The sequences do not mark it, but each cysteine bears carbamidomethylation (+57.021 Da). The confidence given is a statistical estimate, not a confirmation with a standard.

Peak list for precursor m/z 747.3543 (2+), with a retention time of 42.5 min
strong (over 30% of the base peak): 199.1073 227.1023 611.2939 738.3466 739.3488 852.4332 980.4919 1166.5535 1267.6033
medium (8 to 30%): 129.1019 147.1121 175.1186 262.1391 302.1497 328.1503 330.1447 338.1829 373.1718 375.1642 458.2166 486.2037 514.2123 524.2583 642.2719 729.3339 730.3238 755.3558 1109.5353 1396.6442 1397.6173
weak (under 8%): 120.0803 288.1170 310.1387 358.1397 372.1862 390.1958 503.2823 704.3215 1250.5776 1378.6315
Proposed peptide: PETGEQIQSWYR
Est. probability: 99%
Close rivals: none in contention
Mass error: -0.4 ppm | Bonds covered: 11 of 11 | Organism: Homo sapiens | Precursor neutral mass: 1492.694 Da
Marked peaks:
y1: 175.1186
a2: 199.1073
b2: 227.1023
internal-ETG: 288.1170
b3-H2O: 310.1387
b3: 328.1503
y2: 338.1829
b5: 514.2123
y3: 524.2583
y4: 611.2939
b6: 642.2719
precursor-H2O 2+: 738.3466
y5: 739.3488
b7: 755.3558
y6: 852.4332
y7: 980.4919
y8: 1109.5353
y9: 1166.5535
y10-NH3: 1250.5776
y10: 1267.6033
y11-H2O: 1378.6315
y11: 1396.6442

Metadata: The sample was prepared from Homo sapiens. Fragmentation technique: HCD.